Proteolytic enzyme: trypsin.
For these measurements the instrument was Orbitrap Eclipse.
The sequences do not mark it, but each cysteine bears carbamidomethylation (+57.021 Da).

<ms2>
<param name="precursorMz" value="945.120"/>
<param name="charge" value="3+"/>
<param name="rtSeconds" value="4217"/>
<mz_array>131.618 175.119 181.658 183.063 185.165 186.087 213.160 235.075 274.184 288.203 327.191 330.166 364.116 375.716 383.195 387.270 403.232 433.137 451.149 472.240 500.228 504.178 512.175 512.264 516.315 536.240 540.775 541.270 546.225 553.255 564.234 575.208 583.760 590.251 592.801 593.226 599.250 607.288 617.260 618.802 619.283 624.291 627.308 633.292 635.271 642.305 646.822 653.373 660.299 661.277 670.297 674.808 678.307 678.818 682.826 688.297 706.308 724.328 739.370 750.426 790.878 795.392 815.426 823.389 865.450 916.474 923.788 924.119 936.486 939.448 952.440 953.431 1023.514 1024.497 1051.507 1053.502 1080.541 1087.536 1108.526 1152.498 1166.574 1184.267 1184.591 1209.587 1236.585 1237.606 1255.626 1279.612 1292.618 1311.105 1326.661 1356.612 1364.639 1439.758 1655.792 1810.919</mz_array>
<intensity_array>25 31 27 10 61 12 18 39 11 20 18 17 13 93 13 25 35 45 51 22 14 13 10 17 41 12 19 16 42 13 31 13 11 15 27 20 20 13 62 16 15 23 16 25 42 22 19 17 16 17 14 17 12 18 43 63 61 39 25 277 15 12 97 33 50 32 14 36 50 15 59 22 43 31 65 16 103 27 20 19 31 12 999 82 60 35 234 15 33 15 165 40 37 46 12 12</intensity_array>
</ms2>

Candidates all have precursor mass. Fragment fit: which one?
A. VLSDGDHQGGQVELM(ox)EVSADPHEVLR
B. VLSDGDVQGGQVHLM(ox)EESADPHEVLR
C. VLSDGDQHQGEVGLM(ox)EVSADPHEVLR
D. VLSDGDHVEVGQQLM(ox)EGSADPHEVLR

Which one? D, VLSDGDHVEVGQQLM(ox)EGSADPHEVLR.

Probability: 0.99
Fragment matches: 175.119 is y1, 185.165 is a2, 213.160 is b2, 288.203 is y2, 327.191 is y5++, 375.716 is y6++, 387.270 is y3, 472.240 is b5, 512.264 is y9++, 516.315 is y4, 540.775 is y10++, 618.802 is b12++, 653.373 is y5, 670.297 is y12-NH3++, 678.818 is y12++, 682.826 is b13++, 706.308 is b7-H2O, 724.328 is b7, 739.370 is b14++, 750.426 is y6, 790.878 is y14-NH3++, 823.389 is b8, 865.450 is y7, 923.788 is precursor-CH4SO+++, 924.119 is precursor-CH4SO+++ isotope, 936.486 is y8, 939.448 is precursor-NH3+++, 952.440 is b9, 1023.514 is y9, 1051.507 is b10, 1080.541 is y10, 1108.526 is b11, 1209.587 is y11, 1236.585 is b12, 1292.618 is y12-CH4SO, 1311.105 is y24++, 1356.612 is y12, 1364.639 is b13
Further peaks fit a co-eluting peptide: SM(ox)SELAAPGNTPSLDEVR, 2+, precursor 945.45. Ions: 235.075 is b2, 403.232 is y3, 451.149 is b4, 564.234 is b5, 635.271 is b6, 815.426 is y7, 916.474 is y8, 1087.536 is y10, 1184.591 is y11, 1255.626 is y12, 1326.661 is y13, 1439.758 is y14